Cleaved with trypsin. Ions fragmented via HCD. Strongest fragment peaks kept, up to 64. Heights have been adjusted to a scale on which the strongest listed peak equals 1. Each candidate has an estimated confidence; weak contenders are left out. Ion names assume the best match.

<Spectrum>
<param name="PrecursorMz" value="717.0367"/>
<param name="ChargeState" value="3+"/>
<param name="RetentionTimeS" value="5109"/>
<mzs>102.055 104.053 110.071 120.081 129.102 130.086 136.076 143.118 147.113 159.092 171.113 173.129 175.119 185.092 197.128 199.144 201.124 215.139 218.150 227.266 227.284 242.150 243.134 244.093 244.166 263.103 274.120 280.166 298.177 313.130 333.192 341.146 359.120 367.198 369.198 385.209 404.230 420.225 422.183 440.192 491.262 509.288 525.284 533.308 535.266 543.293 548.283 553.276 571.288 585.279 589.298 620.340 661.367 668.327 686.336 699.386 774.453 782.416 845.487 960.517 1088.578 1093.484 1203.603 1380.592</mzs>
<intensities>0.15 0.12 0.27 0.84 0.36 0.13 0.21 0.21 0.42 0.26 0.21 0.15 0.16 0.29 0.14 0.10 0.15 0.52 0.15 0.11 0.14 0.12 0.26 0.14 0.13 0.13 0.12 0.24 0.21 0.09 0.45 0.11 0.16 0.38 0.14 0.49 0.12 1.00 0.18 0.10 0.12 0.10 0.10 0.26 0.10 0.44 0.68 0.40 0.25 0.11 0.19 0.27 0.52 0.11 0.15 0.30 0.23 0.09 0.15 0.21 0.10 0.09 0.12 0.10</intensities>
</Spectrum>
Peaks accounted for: 102.055 (a1+); 120.081 (immonium F); 129.102 (y1-H2O+); 130.086 (y1-NH3+); 147.113 (y1+); 159.092 (immonium W); 201.124 (y2-NH3+); 215.139 (a2+); 218.150 (y2+); 243.134 (b2+); 244.093 (internal DGA); 359.120 (internal DGAD); 404.230 (y3+); 491.262 (y4+); 548.283 (y5+); 661.367 (y6+); 668.327 (b7-H2O+); 686.336 (b7+); 774.453 (y7+); 845.487 (y8+); 960.517 (y9+); 1088.578 (y11+); 1203.603 (y12+)
Match: EIIGN[Deamidated]GTLFDGADALLGSWAK (confidence 90%)
Chemical formula: C97H149N23O32
Mass error: +6.7 ppm
Bonds covered: 13 of 20
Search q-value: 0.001
Neutral mass: 2148.088 Da
Residues whose order the peaks leave open: E1-I2, I3-T7, L8-F9, G11-A12